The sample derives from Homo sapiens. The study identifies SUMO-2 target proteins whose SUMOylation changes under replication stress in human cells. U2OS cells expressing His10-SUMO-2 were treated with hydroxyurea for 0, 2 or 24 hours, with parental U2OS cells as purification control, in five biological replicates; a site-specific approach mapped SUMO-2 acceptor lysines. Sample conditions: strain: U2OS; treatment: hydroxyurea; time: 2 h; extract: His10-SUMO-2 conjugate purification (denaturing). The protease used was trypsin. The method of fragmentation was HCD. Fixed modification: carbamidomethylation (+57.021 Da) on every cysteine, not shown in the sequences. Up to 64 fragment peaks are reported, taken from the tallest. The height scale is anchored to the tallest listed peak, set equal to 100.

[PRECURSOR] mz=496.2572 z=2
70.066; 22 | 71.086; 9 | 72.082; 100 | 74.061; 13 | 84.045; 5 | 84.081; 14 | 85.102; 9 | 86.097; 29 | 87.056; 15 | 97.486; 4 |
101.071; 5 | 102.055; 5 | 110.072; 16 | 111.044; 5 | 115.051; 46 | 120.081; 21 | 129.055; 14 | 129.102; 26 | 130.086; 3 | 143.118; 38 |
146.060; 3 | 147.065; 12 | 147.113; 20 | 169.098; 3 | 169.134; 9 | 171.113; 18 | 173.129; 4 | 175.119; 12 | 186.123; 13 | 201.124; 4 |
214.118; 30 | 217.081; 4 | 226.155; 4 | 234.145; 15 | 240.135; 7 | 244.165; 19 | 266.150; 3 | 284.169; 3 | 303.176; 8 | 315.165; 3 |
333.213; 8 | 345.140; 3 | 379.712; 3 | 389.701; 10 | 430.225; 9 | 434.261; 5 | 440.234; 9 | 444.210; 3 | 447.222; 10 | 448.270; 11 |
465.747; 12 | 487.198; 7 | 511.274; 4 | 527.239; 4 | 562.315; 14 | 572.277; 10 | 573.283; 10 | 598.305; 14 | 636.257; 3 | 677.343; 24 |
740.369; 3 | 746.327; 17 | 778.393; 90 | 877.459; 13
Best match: (carb)-AVTDQTVSK, probability 99%
Chemical formula: C40H70N12O17; Calculated mass: 990.4982 Da; Cleavages seen: 8 of 8; Protein: Coilin (COIL, P38432); Position in protein: 152-160
Labelled peaks:
70.066; 22 n/a | 71.086; 9 n/a | 72.082; 100 V immonium | 74.061; 13 T immonium | 84.045; 5 Q-NH3 immonium | 84.081; 14 K-NH3 immonium | 85.102; 9 n/a | 86.097; 29 n/a | 87.056; 15 a1 | 97.486; 4 n/a |
101.071; 5 Q immonium | 102.055; 5 n/a | 110.072; 16 n/a | 111.044; 5 n/a | 115.051; 46 b1 | 120.081; 21 n/a | 129.055; 14 n/a | 129.102; 26 y1-H2O | 130.086; 3 y1-NH3 | 143.118; 38 n/a |
146.060; 3 n/a | 147.065; 12 n/a | 147.113; 20 y1 | 169.098; 3 n/a | 169.134; 9 n/a | 171.113; 18 n/a | 173.129; 4 VT-CO internal | 175.119; 12 n/a | 186.123; 13 a2 | 201.124; 4 VT internal |
214.118; 30 b2 | 217.081; 4 TD internal | 226.155; 4 n/a | 234.145; 15 y2 | 240.135; 7 n/a | 244.165; 19 n/a | 266.150; 3 n/a | 284.169; 3 n/a | 303.176; 8 n/a | 315.165; 3 b3 |
333.213; 8 y3 | 345.140; 3 TDQ internal | 379.712; 3 n/a | 389.701; 10 y7 2+ | 430.225; 9 y8-H2O 2+ | 434.261; 5 y4 | 440.234; 9 n/a | 444.210; 3 VTDQ internal | 447.222; 10 n/a | 448.270; 11 n/a |
465.747; 12 n/a | 487.198; 7 n/a | 511.274; 4 n/a | 527.239; 4 n/a | 562.315; 14 y5 | 572.277; 10 n/a | 573.283; 10 n/a | 598.305; 14 n/a | 636.257; 3 n/a | 677.343; 24 y6 |
740.369; 3 n/a | 746.327; 17 n/a | 778.393; 90 y7 | 877.459; 13 y8